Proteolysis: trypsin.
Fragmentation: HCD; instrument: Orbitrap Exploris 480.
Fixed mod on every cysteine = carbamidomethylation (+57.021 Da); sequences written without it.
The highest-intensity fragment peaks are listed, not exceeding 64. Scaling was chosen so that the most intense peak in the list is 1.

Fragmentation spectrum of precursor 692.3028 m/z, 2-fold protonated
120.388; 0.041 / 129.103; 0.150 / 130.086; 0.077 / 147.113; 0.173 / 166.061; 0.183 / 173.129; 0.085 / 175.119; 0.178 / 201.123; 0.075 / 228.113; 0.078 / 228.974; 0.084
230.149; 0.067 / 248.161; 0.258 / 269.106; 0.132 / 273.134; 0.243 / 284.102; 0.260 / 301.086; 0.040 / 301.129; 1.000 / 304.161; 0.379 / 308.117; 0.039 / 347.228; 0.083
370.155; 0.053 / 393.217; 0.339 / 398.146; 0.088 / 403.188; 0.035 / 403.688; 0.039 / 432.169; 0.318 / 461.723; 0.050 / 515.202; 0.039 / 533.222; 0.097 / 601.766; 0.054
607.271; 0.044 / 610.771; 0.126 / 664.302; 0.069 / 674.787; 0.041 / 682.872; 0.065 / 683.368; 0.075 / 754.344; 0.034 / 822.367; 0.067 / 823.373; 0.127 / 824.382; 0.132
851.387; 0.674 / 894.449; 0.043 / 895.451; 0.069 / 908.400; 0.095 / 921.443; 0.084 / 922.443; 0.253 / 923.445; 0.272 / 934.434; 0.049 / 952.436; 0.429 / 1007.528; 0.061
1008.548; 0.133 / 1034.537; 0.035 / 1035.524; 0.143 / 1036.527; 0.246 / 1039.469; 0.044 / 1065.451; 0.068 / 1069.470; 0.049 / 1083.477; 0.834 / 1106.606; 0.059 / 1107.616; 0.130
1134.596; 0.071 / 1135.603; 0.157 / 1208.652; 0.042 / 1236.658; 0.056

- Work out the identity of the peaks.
  - y1+, 175.119
- int HM, 269.106
- a2+, 273.134
- b2+, 301.129
- y2+, 304.161
- int HMT, 370.155
- b3+, 432.169
- b4-H2O+, 515.202
- b4+, 533.222
- y10-H2O++, 601.766
- y5+, 607.271
- y10++, 610.771
- y7+, 851.387
- y8-H2O+, 934.434
- y8+, 952.436
- y9+, 1083.477

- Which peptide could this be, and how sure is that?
  YHMTPFSTDER
Chance of being right: 0.99

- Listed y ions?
  y1, y2, y5, y7, y8, y9 and y10.

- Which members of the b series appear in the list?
  b2, b3 and b4.

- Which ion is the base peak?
  m/z 301.129, ion b2+, the first 2 residues (YH), charge 1+.

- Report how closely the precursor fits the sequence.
  The error is -1.0 ppm relative to the theoretical m/z of 692.3035.